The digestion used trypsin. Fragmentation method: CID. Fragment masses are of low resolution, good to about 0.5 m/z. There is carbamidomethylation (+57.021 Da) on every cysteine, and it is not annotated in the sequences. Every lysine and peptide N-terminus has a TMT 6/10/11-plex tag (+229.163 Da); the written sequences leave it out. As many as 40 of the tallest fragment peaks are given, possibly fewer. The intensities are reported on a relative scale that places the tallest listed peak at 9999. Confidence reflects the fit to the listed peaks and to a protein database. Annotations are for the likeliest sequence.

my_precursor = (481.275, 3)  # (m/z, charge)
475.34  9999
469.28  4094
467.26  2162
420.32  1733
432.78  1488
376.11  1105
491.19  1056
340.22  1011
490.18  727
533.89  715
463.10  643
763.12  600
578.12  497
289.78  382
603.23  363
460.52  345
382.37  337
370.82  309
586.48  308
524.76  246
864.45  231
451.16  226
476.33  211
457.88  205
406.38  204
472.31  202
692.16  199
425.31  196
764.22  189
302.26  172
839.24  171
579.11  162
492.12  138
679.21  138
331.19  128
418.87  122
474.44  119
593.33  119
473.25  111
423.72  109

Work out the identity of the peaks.
  475.34 precursor-H2O+++
  467.26 b6-H2O++
  432.78 b5++
  376.11 y1
  491.19 y2
  340.22 y4++
  533.89 b7++
  763.12 b4
  578.12 y3
  382.37 b4++
  524.76 b7-H2O++
  864.45 b5
  764.22 b4 M+1
  492.12 y2 M+1

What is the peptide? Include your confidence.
{"WYLATSDK": "99%"}

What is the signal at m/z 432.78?
At m/z 432.78 the ion is b5++, which denotes the first 5 residues (WYLAT), charge 2+.